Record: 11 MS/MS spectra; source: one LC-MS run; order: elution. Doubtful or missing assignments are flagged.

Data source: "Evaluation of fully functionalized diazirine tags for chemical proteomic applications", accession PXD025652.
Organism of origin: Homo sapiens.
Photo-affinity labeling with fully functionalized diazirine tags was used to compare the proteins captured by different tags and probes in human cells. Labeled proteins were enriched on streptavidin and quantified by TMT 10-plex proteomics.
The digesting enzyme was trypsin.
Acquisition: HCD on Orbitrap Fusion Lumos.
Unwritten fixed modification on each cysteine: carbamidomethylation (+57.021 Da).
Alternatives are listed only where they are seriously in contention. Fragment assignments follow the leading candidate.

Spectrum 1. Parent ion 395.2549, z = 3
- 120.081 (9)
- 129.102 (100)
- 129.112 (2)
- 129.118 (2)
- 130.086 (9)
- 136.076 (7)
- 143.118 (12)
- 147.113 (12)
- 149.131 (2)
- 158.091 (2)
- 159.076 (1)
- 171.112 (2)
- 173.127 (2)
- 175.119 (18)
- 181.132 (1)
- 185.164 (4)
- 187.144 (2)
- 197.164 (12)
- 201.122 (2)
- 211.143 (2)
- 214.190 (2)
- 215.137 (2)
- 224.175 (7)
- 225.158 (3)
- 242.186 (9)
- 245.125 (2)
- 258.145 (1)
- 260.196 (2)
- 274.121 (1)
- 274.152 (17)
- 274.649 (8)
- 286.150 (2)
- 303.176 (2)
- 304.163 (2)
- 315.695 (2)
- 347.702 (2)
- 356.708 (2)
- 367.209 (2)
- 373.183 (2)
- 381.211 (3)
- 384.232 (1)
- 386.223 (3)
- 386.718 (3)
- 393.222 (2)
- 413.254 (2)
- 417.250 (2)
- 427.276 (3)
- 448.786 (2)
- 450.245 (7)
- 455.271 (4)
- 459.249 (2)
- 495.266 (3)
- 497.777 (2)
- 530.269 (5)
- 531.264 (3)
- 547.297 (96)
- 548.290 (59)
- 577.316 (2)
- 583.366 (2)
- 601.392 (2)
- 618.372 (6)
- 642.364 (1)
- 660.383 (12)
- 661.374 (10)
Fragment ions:
y(1) +K 147.113
y(2) +L 260.196
y(5) +EIV 601.392
b(3) +RLN 384.232
b(4) +A 455.271
b(5) +K 583.366
b(6)^2 +E 356.708
b(7)^2 +I 413.254
y(1)-H2O 129.102
y(1)-NH3 130.086
y(2)-H2O 242.186
y(8)-H2O^2 448.786
b(3)-NH3 367.209
b(6)-H2O^2 347.702
a(1) 129.112
a(4) 427.276
Call: RLNAKEIVLK
ID confidence: 90%
Precursor mass error: -1.7 ppm; Bonds covered: 7 of 9; Order taken from the database: R1-N3

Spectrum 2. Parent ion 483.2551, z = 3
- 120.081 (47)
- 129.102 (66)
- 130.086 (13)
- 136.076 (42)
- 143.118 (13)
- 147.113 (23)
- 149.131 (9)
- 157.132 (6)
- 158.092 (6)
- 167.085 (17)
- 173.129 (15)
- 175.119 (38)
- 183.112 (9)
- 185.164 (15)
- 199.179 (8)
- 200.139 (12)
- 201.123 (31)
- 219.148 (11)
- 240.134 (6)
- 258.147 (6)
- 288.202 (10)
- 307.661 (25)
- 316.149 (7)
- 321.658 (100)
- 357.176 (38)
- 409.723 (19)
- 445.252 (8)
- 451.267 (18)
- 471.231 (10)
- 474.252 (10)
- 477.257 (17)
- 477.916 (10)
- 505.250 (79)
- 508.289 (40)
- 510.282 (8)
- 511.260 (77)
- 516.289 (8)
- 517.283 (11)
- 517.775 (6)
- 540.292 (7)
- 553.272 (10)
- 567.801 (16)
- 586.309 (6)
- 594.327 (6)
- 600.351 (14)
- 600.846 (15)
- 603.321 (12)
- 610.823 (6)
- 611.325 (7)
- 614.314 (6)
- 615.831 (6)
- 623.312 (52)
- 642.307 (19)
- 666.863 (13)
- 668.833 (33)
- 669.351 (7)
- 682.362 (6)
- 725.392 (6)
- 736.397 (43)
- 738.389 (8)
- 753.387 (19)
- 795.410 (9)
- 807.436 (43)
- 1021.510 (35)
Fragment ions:
y(1) +K 147.113
y(11)^2 610.823
b(6) 614.314
y(1)-H2O 129.102
y(1)-NH3 130.086
a(2) 200.139
parent-H2O^3 477.257
y(11)^2 M+1 611.325
Call: LNVTEGAM[Oxidation]QDLLK
ID confidence: 30%
Likely interfering peptide: RNYAHALDGLYR/3 at m/z 483.58, with y(1) 175.119, y(3) 451.267, b(4) 505.250, y(4) 508.289, y(5) 623.312, b(5) 642.307, y(6) 736.397, y(7) 807.436

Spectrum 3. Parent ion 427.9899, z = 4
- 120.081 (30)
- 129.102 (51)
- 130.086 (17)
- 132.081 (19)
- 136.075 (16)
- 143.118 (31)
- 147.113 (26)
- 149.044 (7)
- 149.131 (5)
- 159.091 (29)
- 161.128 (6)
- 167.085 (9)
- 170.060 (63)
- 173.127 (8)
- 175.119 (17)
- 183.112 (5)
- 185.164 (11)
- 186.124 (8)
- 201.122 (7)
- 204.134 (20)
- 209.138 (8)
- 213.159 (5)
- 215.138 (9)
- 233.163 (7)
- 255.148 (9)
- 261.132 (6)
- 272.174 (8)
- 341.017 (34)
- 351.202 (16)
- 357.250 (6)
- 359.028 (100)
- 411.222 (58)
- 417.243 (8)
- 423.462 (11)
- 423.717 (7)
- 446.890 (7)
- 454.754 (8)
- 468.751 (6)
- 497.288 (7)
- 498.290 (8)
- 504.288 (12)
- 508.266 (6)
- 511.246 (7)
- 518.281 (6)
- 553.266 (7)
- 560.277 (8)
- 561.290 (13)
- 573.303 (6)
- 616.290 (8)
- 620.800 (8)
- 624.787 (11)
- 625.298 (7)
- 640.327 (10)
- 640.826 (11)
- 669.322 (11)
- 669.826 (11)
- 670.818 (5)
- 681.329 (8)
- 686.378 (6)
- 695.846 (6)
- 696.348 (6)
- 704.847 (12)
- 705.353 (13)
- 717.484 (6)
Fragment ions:
y(1) +K 147.113
y(2) +G 204.134
y(5) +GGV 417.243
y(7) +GS 561.290
b(7)^2 468.751
b(8)^2 +V 518.281
y(1)-H2O 129.102
y(1)-NH3 130.086
y(2)-H2O 186.124
Imm-Y 136.075
Call: M[Oxidation]REYKLVVLGSGGVGK
ID confidence: 90%
Precursor mass error: -2.2 ppm; Bonds covered: 6 of 15; Order taken from the database: M1-V7, G10-S11, G12-V14

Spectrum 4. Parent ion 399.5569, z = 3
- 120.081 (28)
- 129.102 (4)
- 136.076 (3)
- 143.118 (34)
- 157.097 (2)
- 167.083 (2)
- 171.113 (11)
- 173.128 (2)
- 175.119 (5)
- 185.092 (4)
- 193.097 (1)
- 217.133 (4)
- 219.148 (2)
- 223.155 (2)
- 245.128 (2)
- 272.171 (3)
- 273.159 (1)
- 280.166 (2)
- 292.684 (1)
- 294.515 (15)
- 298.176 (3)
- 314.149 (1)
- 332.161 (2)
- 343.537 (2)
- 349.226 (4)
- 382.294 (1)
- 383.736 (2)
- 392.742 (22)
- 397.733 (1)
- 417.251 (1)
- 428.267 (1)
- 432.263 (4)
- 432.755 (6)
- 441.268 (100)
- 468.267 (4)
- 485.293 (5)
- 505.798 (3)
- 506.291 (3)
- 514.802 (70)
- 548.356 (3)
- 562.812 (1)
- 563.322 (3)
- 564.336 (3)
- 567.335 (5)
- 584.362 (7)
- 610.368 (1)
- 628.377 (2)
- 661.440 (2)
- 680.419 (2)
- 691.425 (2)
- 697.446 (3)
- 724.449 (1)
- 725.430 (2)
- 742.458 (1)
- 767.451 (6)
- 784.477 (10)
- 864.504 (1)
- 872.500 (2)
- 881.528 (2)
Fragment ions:
y(1) +R 175.119
y(5)^2 280.166
y(7) +PK 784.477
y(7)^2 392.742
y(8) +P 881.528
y(8)^2 441.268
y(8)^3 294.515
y(7)-NH3 767.451
y(7)-H2O^2 383.736
y(8)-NH3 864.504
y(8)-H2O^2 432.263
y(8)-NH3^2 432.755
a(2) 173.128
Call: LSDPPKAEAIR
ID confidence: 30%

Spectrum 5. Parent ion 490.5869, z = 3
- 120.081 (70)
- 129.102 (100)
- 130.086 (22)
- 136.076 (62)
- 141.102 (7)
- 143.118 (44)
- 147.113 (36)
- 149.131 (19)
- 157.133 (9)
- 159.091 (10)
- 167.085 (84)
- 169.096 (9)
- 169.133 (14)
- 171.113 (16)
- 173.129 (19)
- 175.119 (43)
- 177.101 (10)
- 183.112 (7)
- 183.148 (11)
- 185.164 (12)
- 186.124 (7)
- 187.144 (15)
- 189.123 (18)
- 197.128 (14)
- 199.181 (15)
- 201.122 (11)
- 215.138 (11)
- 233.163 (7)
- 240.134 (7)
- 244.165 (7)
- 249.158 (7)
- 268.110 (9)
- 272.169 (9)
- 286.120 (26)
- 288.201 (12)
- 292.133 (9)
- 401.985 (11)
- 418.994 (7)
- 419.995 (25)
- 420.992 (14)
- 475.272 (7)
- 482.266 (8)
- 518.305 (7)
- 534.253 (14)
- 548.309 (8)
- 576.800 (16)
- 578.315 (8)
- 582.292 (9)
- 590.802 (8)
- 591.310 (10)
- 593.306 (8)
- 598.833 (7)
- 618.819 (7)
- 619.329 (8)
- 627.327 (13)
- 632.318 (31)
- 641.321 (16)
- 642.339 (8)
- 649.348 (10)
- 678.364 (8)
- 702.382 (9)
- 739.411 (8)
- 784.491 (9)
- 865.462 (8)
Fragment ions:
y(2) +IG 189.123
b(3)^2 +KNK 186.124
b(4) +F 518.305
b(9)^2 534.253
b(10)^2 +L 590.802
b(11)^2 +T 641.321
y(2)-H2O 171.113
b(10)-NH3^2 582.292
b(11)-H2O^2 632.318
Imm-F 120.081
Call: KNKFQCGFGLTIG
ID confidence: 90%
Precursor mass error: -7.3 ppm; Bonds covered: 5 of 12; Order taken from the database: K1-K3, Q5-G9, I12-G13

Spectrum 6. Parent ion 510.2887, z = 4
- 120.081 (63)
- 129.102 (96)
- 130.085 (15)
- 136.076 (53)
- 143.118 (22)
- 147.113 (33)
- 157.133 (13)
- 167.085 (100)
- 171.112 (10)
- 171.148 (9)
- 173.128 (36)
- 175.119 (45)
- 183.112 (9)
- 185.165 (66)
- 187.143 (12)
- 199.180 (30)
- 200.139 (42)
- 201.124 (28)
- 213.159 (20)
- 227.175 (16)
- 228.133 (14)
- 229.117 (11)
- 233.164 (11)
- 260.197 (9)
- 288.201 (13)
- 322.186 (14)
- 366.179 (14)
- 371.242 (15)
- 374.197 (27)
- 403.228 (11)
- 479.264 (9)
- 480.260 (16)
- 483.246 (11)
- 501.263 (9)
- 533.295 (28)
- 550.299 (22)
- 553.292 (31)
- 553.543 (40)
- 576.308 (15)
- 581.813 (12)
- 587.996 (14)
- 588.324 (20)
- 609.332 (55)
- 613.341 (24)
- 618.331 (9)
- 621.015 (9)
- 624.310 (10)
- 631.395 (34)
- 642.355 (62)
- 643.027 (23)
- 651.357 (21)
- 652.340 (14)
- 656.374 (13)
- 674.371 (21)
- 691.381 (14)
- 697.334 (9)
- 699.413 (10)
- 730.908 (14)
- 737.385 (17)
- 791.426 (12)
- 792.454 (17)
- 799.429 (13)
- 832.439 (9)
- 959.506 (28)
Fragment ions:
y(1) +R 175.119
y(5) 631.395
y(6) +C 791.426
y(8) +PA 959.506
y(8)^2 480.260
y(11)^2 +IM[Oxidation]K 674.371
y(12)^2 +I 730.908
y(13)^2 +H 799.429
y(13)^3 533.295
y(14)^3 +E 576.308
y(15)^3 +V 609.332
y(16)^3 +V 642.355
b(2) +IV 213.159
a(2) 185.165
VEH internal 366.179
VEHI internal 479.264
Imm-F 120.081
Call: IVVEHIIM[Oxidation]KPACPLFVR
ID confidence: 99%
Precursor mass error: -0.5 ppm; Bonds covered: 10 of 16; Order taken from the database: I7-K9, P10-A11, P13-V16

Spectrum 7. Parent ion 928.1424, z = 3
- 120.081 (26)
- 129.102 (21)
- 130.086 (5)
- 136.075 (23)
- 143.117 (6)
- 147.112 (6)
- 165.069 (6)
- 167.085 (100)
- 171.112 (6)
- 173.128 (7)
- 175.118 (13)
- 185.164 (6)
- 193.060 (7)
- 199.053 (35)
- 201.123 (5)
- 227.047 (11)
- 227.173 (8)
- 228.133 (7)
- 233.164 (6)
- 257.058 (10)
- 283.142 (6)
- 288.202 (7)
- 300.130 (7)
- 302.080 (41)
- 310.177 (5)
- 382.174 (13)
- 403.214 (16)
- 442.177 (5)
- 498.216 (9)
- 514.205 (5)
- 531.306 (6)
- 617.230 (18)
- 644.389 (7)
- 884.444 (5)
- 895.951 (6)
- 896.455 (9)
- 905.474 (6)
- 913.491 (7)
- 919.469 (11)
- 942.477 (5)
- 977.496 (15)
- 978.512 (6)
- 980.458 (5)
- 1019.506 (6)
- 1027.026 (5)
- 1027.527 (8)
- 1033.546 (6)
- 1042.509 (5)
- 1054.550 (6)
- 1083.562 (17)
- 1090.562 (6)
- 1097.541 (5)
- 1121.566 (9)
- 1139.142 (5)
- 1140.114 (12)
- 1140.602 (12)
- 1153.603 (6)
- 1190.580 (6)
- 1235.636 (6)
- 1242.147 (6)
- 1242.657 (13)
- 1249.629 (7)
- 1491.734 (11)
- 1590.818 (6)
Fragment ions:
y(1) +R 175.118
y(3) +PM 403.214
y(4) +K 531.306
y(5) +I 644.389
y(9) 1121.566
y(10) +Q 1249.629
y(12) +NQ 1491.734
y(13) +V 1590.818
y(15)^2 +SL 895.951
y(16)^2 +Y 977.496
y(17)^2 +V 1027.026
y(18)^2 +L 1083.562
y(19)^2 +I 1140.114
y(21)^2 +GF 1242.147
b(3) +NGQ 300.130
Imm-F 120.081
Imm-Y 136.075
y(15)^2 M+1 896.455
y(17)^2 M+1 1027.527
y(21)^2 M+1 1242.657
Call: NGQGFILVYSLVNQQSFQDIKPMR
ID confidence: 99%
Precursor mass error: -7.8 ppm; Bonds covered: 14 of 23; Order taken from the database: N1-Q3, G4-F5, S10-L11, N13-Q14, S16-D19, P22-M23

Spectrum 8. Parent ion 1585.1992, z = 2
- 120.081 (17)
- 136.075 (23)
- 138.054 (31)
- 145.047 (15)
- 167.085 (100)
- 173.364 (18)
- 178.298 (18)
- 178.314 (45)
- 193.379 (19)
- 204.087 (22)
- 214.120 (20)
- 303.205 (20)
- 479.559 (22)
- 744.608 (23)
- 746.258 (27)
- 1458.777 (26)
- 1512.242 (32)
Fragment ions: nothing assigned
Call: none found

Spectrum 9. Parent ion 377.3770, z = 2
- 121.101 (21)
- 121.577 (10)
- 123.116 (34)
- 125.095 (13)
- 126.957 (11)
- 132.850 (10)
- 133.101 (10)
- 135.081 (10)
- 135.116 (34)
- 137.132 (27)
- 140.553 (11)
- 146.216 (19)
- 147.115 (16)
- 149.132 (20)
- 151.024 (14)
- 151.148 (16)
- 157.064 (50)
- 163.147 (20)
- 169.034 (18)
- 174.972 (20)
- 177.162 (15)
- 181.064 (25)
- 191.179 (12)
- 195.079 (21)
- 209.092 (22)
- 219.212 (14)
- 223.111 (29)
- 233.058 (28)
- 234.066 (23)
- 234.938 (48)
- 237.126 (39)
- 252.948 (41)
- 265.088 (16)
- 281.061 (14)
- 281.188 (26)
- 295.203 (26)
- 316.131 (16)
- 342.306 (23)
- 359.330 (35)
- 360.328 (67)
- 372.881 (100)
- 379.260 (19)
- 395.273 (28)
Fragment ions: nothing assigned
Call: no reliable match

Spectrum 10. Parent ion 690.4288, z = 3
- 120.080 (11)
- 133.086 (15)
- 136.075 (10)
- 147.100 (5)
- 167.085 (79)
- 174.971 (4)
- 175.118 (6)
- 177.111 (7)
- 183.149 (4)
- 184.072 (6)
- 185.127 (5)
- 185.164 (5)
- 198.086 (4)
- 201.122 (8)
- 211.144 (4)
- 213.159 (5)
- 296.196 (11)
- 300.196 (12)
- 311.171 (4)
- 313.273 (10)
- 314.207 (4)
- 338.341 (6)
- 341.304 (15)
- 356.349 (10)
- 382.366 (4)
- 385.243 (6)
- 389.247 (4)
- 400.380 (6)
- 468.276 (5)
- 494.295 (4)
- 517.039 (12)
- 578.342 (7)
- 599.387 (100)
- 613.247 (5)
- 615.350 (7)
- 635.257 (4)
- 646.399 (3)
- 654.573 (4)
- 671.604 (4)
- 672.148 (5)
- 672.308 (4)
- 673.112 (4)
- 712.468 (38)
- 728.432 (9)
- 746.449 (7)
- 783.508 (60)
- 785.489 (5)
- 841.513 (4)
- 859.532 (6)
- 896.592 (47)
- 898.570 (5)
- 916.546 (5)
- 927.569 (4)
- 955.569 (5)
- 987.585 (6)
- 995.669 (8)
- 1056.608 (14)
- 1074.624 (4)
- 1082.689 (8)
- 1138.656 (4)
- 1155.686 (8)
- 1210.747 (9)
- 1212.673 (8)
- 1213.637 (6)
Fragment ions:
y(1) +R 175.118
y(3) +LT 389.247
y(5) +PL 599.387
y(5)^2 300.196
y(6) +L 712.468
y(7) +A 783.508
y(8) +L 896.592
y(9) +V 995.669
y(10) +S 1082.689
y(12) +GA 1210.747
b(2) +LS 201.122
b(3) +L 314.207
b(4) +A 385.243
b(7) +TFL 746.449
b(8) +L 859.532
b(9) +G 916.546
b(10) +A 987.585
b(11) +S 1074.624
b(3)-H2O 296.196
b(5)-H2O 468.276
b(6)-H2O 615.350
b(7)-H2O 728.432
b(8)-H2O 841.513
b(11)-H2O 1056.608
b(12)-H2O 1155.686
LP-CO internal 183.149
LA internal 185.127
VL-CO internal 185.164
LP internal 211.144
VL internal 213.159
Imm-F 120.080
Call: LSLATFLLGASVLALPLLTR
ID confidence: 99%
Precursor mass error: -0.7 ppm; Bonds covered: 14 of 19; Order taken from the database: L1-S2, T5-L7, P16-L17, L18-T19

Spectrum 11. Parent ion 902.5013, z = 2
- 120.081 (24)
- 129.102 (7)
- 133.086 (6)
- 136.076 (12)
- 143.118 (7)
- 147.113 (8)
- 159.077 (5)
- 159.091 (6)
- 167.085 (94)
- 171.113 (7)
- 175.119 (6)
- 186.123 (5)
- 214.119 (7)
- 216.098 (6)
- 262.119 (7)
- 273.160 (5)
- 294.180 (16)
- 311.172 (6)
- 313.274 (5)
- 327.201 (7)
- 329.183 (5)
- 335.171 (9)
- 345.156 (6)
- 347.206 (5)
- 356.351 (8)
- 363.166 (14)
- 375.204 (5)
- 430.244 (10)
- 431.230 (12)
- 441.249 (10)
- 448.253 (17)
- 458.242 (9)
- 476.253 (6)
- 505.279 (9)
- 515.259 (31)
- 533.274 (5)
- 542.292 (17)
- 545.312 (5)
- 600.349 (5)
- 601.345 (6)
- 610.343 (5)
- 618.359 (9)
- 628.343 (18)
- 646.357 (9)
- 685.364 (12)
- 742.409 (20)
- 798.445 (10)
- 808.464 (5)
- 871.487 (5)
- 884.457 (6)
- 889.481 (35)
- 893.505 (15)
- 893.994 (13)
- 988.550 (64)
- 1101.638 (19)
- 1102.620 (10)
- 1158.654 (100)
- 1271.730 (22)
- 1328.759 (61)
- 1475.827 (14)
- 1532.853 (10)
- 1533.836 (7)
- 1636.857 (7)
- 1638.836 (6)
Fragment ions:
y(1) +K 147.113
y(2) +F 294.180
y(3) +F 441.249
y(4) +T 542.292
y(6) +SL 742.409
y(7) +F 889.481
y(8) +V 988.550
y(9) +I 1101.638
y(10) +G 1158.654
y(11) +L 1271.730
y(12) +G 1328.759
y(13) +F 1475.827
y(14) +G 1532.853
b(2) +IG 171.113
b(4) +TG 329.183
b(5) +F 476.253
b(6) +G 533.274
b(7) +L 646.357
y(1)-H2O 129.102
b(4)-H2O 311.172
b(5)-H2O 458.242
b(6)-H2O 515.259
b(7)-H2O 628.343
b(8)-H2O 685.364
b(9)-H2O 798.445
a(2) 143.118
a(5) 448.253
a(6) 505.279
a(7) 618.359
parent-H2O^2 893.505
parent-NH3^2 893.994
GT internal 159.077
GTG internal 216.098
GFG internal 262.119
GTGF internal 363.166
GFGL internal 375.204
Imm-F 120.081
Call: IGTGFGLGIVFSLTFFK
ID confidence: 99%
Precursor mass error: -5.0 ppm; Bonds covered: 14 of 16; Order taken from the database: I1-G2, S12-L13